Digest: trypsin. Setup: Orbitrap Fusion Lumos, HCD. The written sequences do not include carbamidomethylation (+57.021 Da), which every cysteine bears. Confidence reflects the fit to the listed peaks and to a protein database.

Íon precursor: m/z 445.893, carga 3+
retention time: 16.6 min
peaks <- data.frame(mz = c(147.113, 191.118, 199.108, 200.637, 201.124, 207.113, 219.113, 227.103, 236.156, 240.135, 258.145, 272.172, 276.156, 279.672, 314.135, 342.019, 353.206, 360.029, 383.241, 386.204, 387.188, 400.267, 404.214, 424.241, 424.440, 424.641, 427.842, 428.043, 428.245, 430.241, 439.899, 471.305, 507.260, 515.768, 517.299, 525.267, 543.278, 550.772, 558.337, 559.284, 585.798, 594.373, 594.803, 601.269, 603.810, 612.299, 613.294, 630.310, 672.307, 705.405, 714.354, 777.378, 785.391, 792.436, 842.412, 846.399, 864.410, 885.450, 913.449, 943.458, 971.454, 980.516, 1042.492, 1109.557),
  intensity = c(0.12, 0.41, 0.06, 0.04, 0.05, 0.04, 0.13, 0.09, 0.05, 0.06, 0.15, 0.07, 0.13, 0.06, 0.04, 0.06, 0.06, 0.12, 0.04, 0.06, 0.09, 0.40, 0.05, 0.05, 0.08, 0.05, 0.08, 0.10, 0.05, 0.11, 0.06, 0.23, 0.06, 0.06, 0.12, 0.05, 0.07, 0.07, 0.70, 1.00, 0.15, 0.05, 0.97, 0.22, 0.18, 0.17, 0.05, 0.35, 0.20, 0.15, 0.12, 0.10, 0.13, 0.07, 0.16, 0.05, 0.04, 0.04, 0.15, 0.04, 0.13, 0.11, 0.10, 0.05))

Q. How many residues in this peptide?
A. Number of residues: 11.

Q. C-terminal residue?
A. The residue is lysine (K).

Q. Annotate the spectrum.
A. 147.113 [y1+ +K] | 276.156 [y2+ +E] | 404.214 [y3+ +Q] | 517.299 [y4+ +I] | 515.768 [y8++] | 559.284 [y9++ +S] | 594.803 [y10++ +A] | 219.113 [b2+ +FA] | 258.145 [y2-H2O+] | 386.204 [y3-H2O+] | 387.188 [y3-NH3+] | 885.450 [y7-NH3+] | 507.260 [y8-NH3++] | 550.772 [y9-NH3++] | 585.798 [y10-H2O++] | 191.118 [a2+]

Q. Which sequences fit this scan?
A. FASQRNDIQEK
Confidence in the match: 0.99
Another precursor seems to contribute: KPESTSFSAPRK/3 at m/z 445.57, with 400.267 [y3+] | 471.305 [y4+] | 543.278 [b5+] | 558.337 [y5+] | 630.310 [b6+] | 705.405 [y6+] | 777.378 [b7+] | 792.436 [y7+] | 864.410 [b8+] | 980.516 [y9+] | 1109.557 [y10+]